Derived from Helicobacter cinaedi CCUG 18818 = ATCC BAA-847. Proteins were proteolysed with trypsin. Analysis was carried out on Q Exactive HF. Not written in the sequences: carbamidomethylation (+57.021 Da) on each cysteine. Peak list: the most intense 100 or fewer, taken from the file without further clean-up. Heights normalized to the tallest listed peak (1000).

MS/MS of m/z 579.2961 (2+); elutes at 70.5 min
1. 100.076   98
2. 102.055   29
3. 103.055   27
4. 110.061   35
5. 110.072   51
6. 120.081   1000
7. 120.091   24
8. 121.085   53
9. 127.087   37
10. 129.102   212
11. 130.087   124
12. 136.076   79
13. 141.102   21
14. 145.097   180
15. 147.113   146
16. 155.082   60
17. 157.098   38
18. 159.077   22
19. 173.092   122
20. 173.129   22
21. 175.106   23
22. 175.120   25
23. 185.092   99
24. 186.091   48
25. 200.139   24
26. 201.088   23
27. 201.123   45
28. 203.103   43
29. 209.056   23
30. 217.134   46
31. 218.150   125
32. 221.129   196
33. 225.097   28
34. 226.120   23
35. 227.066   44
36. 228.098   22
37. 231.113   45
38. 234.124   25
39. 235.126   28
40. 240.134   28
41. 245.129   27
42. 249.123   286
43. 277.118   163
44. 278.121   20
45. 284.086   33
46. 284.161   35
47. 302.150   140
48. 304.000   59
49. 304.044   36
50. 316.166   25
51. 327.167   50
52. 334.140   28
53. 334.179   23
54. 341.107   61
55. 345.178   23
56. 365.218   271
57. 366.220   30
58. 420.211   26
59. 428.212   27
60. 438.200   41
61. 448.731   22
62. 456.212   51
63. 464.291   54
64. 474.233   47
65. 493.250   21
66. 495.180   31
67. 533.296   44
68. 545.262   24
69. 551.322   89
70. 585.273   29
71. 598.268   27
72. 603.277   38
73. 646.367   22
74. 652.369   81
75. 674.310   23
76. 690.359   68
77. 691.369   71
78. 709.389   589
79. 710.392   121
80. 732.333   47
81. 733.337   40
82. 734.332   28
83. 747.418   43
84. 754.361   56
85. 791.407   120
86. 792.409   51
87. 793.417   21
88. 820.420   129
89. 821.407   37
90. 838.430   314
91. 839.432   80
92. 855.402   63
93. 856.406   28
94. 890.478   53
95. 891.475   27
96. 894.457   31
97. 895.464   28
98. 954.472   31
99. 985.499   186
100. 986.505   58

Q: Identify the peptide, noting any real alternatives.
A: {"ATFEGTSVFAK": "99%"}

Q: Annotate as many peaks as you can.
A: y1 (147.113); y2 (218.150); y3 (365.218); y4 (464.291); y5 (551.322); y6 (652.369); y7 (709.389); y8 (838.430); y9 (985.499); y9^2 (493.250); b2 (173.092); y1-18 (129.102); y1-17 (130.087); y2-18 (200.139); y2-17 (201.123); y8-18 (820.420); y8-17 (821.407); b2-18 (155.082); b3-18 (302.150); a2 (145.097); int GT (159.077); int TF-28 (221.129); int TF-18 (231.113); int TF (249.123); int FE (277.118); int FEG (334.140); int GTSV (345.178); imm(E) (102.055); imm(F) (120.081); imm(F) 13C (121.085); int FE 13C (278.121); y3 13C (366.220); y7 13C (710.392); y8 13C (839.432); y9 13C (986.505)

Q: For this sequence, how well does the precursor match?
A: The calculated m/z is 579.2955, so the error is +1.0 ppm.

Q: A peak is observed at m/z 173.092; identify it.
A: Peak at m/z 173.092, assigned b2: the first 2 residues (AT), charge 1+.

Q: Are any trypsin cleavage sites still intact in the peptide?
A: None were missed.

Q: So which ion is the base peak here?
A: Ion: imm(F). m/z: 120.081. Corresponds to the immonium ion of phenylalanine.